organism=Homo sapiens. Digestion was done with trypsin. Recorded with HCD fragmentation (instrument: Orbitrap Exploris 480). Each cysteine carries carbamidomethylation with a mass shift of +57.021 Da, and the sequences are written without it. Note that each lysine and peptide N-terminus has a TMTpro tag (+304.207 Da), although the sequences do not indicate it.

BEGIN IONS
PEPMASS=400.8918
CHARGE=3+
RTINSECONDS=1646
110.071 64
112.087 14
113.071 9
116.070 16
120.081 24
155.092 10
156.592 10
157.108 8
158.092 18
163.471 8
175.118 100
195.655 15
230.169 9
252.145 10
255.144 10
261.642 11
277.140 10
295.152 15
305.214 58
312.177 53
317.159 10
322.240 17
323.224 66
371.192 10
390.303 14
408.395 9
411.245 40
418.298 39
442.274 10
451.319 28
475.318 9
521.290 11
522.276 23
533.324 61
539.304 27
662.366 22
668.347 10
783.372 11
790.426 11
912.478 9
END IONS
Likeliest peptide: IDEQVHR [99%]
Modified residues: only the fixed ones
Monoisotopic mass: 1199.6583 Da
Precursor error: -4.0 ppm
Matched intensity: 68%
Bonds covered: 6 of 6
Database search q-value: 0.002
Observed mass: 1199.654 Da
Residues the ladder does not order: none
Ion assignments: imm(H) 110.07 | imm(R-NH3) 112.09 | y2²⁺ 156.59 | y1-H2O 157.11 | y1-NH3 158.09 | y1 175.12 | y4-NH3²⁺ 261.64 | y2-NH3 295.15 | cleaved tag 305.21 | y2 312.18 | a1 390.30 | y3 411.25 | b1 418.30 | y4-H2O 521.29 | y4-NH3 522.28 | b2 533.32 | y4 539.30 | b3 662.37 | y5 668.35 | y6 783.37 | b4 790.43